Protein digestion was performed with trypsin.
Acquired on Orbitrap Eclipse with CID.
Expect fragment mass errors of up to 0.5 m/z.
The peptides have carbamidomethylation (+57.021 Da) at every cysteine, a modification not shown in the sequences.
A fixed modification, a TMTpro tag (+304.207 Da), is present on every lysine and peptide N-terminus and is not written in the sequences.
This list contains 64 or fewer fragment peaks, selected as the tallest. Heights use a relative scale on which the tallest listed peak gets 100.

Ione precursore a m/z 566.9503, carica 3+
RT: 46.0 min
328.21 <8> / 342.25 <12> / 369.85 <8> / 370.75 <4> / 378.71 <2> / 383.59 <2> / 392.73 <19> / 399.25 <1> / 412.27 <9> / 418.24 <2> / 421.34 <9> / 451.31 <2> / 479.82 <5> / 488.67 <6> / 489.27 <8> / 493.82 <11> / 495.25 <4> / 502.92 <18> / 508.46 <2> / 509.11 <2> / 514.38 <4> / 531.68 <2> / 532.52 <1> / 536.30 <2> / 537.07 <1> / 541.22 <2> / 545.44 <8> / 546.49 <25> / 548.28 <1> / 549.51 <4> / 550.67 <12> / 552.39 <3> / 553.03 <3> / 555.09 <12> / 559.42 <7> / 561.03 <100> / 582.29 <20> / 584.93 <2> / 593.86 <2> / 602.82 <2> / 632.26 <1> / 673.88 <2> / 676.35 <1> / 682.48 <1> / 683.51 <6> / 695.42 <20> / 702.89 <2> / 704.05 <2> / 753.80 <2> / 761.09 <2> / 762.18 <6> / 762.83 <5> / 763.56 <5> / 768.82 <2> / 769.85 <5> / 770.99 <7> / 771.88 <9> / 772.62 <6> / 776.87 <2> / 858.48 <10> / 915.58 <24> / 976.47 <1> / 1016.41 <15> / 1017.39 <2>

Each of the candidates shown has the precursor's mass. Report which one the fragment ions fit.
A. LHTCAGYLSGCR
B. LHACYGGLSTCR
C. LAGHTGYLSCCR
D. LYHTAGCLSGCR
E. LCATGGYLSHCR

Select C (LAGHTGYLSCCR).

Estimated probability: 0.99
Assignments: 342.25 = b4++, 392.73 = b5++, 412.27 = b6-H2O++, 421.34 = b6++, 493.82 = b7-H2O++, 495.25 = y3, 502.92 = b7++, 546.49 = b3, 550.67 = b8-H2O++, 559.42 = b8++, 561.03 = prec-H2O+++, 582.29 = y4, 683.51 = b4, 695.42 = y5, 858.48 = y6, 915.58 = y7, 1016.41 = y8, 1017.39 = y8 13C